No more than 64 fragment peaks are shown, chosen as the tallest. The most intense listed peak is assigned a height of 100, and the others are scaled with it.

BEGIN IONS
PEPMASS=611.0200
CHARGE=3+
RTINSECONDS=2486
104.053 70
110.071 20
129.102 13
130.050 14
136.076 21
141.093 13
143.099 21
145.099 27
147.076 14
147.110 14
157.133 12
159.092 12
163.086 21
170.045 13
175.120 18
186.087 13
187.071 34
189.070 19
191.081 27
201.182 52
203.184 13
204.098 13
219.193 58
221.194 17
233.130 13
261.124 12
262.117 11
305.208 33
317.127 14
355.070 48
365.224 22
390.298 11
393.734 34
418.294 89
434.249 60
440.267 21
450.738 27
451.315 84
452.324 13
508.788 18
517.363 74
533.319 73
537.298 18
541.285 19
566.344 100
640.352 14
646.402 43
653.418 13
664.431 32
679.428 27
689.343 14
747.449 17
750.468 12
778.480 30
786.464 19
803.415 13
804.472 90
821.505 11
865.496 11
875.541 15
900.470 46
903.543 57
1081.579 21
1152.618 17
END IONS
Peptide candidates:
1. [iTRAQ8plex]-IVFNTSDAIDK[iTRAQ8plex] 99%
Mods: an iTRAQ 8-plex tag on the N-terminus and an iTRAQ 8-plex tag on K11
Mass error: +1.8 ppm
Share of listed intensity explained: 28%
Backbone bonds with an ion: 9 of 10
Source protein: RNA recognition motif (RRM) (C7M84_003220, A0A3R7T1U5)
Protein's organism: Penaeus vannamei
Precursor neutral mass: 1830.038 Da
Termini: one end was not made by the enzyme
Peaks accounted for: a1 (390.298) | b1 (418.294) | y1 (451.315) | b2 (517.363) | y2 (566.344) | b3 (664.431) | y3 (679.428) | y4 (750.468) | b4 (778.480) | y5 (865.496) | b7 (1081.579) | b8 (1152.618)

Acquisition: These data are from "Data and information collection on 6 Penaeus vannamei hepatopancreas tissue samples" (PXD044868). Organism(s): Penaeus vannamei. Sample conditions: material: hepatopancreas; treatment: white spot syndrome virus infection; time: 12 h post infection. Protease used: trypsin. Data acquired on Q Exactive HF.